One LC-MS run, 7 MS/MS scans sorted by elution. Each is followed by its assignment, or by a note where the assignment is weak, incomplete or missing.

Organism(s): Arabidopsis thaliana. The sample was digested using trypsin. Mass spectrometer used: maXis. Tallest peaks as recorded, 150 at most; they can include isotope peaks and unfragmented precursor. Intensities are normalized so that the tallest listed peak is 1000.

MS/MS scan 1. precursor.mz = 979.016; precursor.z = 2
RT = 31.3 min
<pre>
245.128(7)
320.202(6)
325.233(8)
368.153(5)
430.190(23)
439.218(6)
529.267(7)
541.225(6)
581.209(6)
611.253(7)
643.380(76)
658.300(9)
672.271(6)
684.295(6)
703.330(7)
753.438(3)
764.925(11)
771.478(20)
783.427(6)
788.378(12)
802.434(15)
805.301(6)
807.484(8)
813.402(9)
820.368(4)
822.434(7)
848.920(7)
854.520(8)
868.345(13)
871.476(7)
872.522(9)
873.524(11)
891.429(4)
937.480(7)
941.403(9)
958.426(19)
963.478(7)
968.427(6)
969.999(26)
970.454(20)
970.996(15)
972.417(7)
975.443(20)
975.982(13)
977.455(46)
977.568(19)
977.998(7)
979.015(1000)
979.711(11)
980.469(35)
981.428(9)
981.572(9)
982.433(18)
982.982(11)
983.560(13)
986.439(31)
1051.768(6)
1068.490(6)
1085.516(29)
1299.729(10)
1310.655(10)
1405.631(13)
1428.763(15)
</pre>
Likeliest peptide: TNVDVEDNVVTKPQVTAK
ID confidence: good, 90%
Modifications: none
Interpreted peaks:
643.380: y6
771.478: y7
872.522: y8
1299.729: y12
1428.763: y13
871.476: y16²⁺
430.190: b4
529.267: b5
658.300: b6
986.439: b9
1085.516: b10
854.520: y8-H2O
968.427: b9-H2O
1068.490: b10-NH3
969.999: p-H2O²⁺
979.015: p²⁺

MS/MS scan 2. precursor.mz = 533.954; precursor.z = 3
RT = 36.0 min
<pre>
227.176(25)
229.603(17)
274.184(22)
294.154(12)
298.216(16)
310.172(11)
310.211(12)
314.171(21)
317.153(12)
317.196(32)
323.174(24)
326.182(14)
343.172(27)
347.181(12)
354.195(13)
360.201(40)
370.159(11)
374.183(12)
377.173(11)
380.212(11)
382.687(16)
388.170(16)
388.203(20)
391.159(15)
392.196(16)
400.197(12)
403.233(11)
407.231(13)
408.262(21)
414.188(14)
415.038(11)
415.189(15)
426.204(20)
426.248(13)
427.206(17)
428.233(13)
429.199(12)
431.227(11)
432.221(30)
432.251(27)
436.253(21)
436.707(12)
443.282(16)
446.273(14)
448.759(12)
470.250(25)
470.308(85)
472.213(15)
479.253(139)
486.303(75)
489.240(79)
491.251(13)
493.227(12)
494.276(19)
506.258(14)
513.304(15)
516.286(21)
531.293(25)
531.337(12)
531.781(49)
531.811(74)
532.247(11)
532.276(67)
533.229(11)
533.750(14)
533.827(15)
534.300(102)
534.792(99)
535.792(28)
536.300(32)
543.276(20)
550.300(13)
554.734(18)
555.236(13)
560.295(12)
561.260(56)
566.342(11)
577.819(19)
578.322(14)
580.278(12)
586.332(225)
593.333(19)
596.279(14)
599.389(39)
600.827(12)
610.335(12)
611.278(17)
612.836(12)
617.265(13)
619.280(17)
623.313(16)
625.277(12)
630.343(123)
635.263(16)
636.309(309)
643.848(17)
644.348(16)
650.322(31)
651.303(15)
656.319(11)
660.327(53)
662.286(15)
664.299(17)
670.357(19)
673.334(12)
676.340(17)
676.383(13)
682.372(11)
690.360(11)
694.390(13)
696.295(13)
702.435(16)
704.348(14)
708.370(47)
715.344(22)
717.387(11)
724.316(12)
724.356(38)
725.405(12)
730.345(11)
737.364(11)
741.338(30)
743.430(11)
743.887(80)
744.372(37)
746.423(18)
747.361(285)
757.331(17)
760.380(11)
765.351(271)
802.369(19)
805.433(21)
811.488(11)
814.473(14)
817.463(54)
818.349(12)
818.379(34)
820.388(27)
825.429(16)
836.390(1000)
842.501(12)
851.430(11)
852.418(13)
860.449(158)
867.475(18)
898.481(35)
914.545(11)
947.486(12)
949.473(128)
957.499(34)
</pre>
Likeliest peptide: LAEDPATRPVFEVR
ID confidence: good, 90%
Modifications: none
Interpreted peaks:
274.184: y2
403.233: y3
550.300: y4
746.423: y6
586.332: y10²⁺
643.848: y11²⁺
708.370: y12²⁺
743.887: y13²⁺
314.171: b3
429.199: b4
577.819: y10-NH3²⁺
578.322: y10-NH3²⁺+i
644.348: y11²⁺+i

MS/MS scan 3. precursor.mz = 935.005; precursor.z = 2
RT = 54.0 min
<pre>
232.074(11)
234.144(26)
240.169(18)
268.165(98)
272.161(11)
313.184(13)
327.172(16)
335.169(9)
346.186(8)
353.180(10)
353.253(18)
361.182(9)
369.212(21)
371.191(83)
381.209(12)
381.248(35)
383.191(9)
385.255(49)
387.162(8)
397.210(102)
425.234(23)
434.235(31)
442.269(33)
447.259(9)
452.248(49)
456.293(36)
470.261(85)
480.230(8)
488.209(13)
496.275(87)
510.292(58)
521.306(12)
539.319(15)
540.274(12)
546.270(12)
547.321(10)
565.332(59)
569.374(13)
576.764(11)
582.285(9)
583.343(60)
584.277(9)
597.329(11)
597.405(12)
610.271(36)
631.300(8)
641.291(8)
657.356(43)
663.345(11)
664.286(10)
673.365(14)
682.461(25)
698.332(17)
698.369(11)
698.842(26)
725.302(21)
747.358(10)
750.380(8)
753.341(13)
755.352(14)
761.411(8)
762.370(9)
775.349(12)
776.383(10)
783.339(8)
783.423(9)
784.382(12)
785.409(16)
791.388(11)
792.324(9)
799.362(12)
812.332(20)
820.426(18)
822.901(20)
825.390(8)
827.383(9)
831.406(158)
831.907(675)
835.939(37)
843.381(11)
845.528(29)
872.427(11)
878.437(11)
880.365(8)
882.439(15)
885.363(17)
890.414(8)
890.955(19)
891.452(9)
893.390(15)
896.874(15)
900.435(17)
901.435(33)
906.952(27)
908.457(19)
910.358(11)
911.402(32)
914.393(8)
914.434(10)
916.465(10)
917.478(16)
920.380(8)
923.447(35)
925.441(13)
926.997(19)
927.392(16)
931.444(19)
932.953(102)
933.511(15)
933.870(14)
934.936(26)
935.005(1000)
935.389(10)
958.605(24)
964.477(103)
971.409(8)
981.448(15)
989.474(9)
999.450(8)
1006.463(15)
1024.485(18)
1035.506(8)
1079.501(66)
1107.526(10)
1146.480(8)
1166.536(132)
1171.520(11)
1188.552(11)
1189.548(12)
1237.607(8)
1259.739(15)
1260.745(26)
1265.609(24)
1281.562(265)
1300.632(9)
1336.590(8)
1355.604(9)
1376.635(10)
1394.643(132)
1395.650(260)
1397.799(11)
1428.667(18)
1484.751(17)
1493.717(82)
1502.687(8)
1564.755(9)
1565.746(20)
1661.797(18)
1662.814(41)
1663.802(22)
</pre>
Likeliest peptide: VVNC[+57.0215]HDSVIYLLAPLR
ID confidence: good, 90%
Modifications: carbamidomethylation on C4
Interpreted peaks:
385.255: y3
456.293: y4
569.374: y5
682.461: y6
845.528: y7
958.605: y8
1259.739: y11
835.939: y14²⁺
313.184: b3
610.271: b5
725.302: b6
812.332: b7
911.402: b8
1024.485: b9
1300.632: b11
1484.751: b13
893.390: b8-H2O
1006.463: b9-H2O
698.369: b12-H2O²⁺
698.842: b12-NH3²⁺
1564.755: b14-NH3
935.005: p²⁺

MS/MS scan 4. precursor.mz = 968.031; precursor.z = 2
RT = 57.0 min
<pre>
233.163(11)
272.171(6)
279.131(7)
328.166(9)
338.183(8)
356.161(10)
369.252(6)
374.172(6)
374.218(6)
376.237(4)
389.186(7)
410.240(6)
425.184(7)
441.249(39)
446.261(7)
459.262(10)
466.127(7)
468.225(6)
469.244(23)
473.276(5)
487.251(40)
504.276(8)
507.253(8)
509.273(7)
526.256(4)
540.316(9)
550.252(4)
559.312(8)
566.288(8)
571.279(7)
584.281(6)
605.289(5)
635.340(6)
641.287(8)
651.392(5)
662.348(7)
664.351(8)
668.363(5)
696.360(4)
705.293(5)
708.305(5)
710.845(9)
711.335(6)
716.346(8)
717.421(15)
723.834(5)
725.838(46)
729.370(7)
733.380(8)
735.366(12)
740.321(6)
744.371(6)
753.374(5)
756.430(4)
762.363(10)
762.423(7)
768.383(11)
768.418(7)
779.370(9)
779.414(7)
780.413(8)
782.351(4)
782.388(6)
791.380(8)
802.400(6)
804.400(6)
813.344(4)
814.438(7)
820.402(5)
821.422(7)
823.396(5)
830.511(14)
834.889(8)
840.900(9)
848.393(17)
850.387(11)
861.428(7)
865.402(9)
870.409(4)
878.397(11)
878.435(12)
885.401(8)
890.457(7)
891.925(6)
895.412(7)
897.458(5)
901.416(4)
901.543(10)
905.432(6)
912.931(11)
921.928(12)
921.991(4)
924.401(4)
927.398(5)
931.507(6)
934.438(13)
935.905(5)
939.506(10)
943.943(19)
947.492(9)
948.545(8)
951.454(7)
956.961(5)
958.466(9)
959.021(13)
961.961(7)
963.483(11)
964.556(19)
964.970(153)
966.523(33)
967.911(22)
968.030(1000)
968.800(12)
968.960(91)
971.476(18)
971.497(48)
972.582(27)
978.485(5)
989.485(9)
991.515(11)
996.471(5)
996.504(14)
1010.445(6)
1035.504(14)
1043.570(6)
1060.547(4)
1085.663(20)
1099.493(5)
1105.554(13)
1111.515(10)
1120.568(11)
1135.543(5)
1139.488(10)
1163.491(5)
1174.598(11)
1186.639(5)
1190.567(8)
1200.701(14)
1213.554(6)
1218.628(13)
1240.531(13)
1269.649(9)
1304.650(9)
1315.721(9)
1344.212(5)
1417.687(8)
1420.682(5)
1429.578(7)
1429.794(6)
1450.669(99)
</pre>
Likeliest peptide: KSQYLDDIAALTGATVIR
ID confidence: good, 90%
Modifications: none
Interpreted peaks:
717.421: y7
830.511: y8
901.543: y9
972.582: y10
1085.663: y11
1200.701: y12
1315.721: y13
507.253: b4
735.366: b6
850.387: b7
963.483: b8
1105.554: b10
1218.628: b11
959.021: p-H2O²⁺
968.030: p²⁺

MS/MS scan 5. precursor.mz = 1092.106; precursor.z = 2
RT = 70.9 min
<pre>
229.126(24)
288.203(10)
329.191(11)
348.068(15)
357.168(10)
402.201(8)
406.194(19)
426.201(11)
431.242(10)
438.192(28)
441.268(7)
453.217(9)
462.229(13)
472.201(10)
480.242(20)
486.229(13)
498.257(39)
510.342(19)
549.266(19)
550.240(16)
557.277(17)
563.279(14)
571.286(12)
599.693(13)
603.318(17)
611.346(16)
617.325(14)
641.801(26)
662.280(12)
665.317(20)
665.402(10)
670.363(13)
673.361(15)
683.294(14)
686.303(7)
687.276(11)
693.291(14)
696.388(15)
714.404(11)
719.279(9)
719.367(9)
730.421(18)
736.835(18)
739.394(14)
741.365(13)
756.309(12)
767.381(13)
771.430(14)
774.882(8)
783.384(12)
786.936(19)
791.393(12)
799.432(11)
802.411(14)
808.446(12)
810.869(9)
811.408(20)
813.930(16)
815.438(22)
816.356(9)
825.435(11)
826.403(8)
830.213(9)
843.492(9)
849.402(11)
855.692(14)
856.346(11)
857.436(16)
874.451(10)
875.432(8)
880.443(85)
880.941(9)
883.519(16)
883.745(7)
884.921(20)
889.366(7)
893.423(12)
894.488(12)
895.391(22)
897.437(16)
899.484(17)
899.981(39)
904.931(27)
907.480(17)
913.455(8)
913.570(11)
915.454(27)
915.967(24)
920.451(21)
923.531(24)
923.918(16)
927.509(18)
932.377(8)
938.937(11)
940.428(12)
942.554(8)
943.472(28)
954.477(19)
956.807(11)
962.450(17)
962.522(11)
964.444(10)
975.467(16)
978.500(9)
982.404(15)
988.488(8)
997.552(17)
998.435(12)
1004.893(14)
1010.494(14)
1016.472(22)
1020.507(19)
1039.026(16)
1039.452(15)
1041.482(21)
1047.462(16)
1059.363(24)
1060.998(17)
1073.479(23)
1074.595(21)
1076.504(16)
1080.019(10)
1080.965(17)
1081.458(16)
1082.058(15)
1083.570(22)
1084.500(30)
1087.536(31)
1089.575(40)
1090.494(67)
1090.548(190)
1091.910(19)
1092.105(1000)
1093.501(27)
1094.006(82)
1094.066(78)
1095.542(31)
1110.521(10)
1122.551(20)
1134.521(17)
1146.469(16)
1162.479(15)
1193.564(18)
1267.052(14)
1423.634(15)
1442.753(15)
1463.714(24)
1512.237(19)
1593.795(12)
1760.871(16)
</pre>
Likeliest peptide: [-17.0265]-QITTALPPHLADVLIINDAGK
ID confidence: speculative, 30%
Other possibilities: [-17.0265]-QITTALPPHLADVLILNDAGK (speculative, 30%); anything else (tentative, 40%)
Interpreted peaks (best match):
617.325: y6
730.421: y7
843.492: y8
942.554: y9
786.936: y15²⁺
498.257: b5
611.346: b6
486.229: y5-H2O
480.242: b5-H2O
1092.105: p²⁺

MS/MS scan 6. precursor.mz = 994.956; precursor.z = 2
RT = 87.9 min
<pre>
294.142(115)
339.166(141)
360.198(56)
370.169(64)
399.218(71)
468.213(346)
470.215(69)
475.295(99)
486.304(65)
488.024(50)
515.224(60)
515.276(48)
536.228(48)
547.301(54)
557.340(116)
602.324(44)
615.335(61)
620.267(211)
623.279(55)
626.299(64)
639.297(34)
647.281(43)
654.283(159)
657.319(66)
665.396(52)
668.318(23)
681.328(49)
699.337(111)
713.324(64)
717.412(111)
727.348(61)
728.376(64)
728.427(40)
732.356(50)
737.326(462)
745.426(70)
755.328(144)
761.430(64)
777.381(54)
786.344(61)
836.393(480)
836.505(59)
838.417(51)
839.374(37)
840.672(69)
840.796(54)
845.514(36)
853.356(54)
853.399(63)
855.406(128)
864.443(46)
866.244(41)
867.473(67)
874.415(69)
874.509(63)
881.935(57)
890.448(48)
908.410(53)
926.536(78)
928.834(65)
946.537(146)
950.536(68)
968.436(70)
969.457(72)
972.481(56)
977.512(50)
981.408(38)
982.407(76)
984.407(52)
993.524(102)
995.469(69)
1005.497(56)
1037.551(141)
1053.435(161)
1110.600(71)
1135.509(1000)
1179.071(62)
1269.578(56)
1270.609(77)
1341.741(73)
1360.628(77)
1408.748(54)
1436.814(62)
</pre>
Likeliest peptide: [-17.0265]-QNIEWTVPEGGGGPAYSLM
ID confidence: good, 90%
Modifications: cyclisation to pyroglutamate on the N-terminus
Interpreted peaks:
681.328: y6
1135.509: y12
339.166: b3
468.213: b4
654.283: b5
755.328: b6
737.326: b6-H2O
836.393: b7-H2O

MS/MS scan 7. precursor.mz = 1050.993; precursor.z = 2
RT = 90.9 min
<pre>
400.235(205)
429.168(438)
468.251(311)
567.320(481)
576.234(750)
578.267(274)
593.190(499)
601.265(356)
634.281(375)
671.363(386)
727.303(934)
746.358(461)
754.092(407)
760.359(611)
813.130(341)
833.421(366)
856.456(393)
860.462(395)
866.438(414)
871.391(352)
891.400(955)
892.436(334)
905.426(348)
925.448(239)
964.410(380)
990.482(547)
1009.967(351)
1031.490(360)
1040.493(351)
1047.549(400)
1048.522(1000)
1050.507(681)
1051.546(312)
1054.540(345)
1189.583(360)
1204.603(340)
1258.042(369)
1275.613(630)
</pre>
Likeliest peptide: EFFATMVVDAVMAIGNDDR
ID confidence: good, 90%
Modifications: none
Protein match: T-complex protein 1 subunit eta (CCT7, Q9SF16)
Interpreted peaks:
576.234: y5
760.359: y7
891.400: y8
990.482: y9
1275.613: y12
727.303: b6
925.448: b8
1040.493: b9
578.267: b5-H2O